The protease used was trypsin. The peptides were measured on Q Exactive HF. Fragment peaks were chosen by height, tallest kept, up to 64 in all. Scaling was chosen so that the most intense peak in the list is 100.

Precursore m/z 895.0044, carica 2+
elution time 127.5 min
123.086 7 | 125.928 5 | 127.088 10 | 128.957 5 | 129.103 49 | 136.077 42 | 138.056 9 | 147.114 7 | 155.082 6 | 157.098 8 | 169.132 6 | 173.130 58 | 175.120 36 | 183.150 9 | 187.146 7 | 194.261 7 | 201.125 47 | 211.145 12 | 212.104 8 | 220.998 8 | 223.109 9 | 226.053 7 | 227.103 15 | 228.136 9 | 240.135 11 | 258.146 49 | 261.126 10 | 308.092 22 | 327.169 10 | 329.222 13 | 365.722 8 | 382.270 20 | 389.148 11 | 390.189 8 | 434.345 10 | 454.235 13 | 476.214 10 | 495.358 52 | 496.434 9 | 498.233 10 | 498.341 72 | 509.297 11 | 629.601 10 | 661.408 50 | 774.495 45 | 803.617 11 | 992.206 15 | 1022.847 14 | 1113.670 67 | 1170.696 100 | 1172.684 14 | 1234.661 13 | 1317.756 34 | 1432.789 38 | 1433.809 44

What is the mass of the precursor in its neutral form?
With 1.00728 as the proton mass, (m/z − 1.00728) × 2 = 1787.994 Da.

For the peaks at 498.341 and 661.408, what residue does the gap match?
Delta = 163.067; match: tyrosine (Y) (residue mass 163.063).

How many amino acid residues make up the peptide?
Residue count: 16.

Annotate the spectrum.
int. GP-CO = 127.088, int. GV-CO = 129.103, Imm-Y = 136.077, int. GP = 155.082, int. GV = 157.098, a(2) = 173.130, y(1) = 175.120, int. PL-CO = 183.150, b(2) = 201.125, int. PL = 211.145, int. PE = 227.103, b(3)-H2O = 240.135, b(3) = 258.146, int. YP = 261.126, b(5)-H2O = 454.235, y(4) = 498.341, y(5) = 661.408, y(6) = 774.495, y(9) = 1113.670, y(10) = 1170.696, y(11) = 1317.756, y(12) = 1432.789

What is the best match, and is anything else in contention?
SLGVDFGPEILYPLIR
Confidence in the match: 99%

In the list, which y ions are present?
y1, y4, y5, y6, y9, y10, y11 and y12.

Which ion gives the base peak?
The ion at m/z 1170.696 is y(10), corresponding to the last 10 residues (GPEILYPLIR), charge 1+.